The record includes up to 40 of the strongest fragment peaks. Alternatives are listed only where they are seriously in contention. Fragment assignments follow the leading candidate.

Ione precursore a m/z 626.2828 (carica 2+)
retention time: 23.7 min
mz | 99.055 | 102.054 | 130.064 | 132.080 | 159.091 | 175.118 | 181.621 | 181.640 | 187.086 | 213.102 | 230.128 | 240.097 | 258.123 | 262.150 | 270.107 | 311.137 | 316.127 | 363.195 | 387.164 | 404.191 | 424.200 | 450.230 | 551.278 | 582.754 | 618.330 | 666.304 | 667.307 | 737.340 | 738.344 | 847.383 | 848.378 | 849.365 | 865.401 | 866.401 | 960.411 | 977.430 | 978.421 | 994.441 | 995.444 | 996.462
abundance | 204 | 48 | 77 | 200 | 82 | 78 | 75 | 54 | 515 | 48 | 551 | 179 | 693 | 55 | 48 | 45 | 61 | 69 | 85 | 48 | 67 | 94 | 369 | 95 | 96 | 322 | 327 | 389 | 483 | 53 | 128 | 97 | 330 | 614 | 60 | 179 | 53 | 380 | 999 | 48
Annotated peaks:
y1 +R	175.12
y2 +S	262.15
y3 +T	363.20
y4 +S	450.23
y5 +T	551.28
y6 +D	666.30
y7 +A	737.34
y8 +Q	865.40
y9 +E	994.44
b2 +AW	258.12
b3 +E	387.16
y8-H2O	847.38
y8-NH3	848.38
y8-H2O²⁺	424.20
a2	230.13
int. WE	316.13
Imm-E	102.05
Imm-W	159.09
Proposed peptide: AWEQADTSTSR (confident, 99%)
Mods: none; Monoisotopic mass: 1250.5527 Da; Error: -1.4 ppm; Matched intensity: 46%; Residues the ladder does not order: A1-W2

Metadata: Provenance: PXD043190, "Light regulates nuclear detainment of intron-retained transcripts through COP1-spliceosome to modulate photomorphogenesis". Species of origin: Arabidopsis thaliana. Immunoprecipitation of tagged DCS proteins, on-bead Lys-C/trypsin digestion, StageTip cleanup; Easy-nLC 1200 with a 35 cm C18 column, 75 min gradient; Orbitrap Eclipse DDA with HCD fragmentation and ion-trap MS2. Sample details: genotype: DCS1 overexpression (YFP tag); treatment: immunoprecipitation bait DCS1 (YFP tag). The peptides result from digestion with trypsin. Fragmentation was carried out by HCD.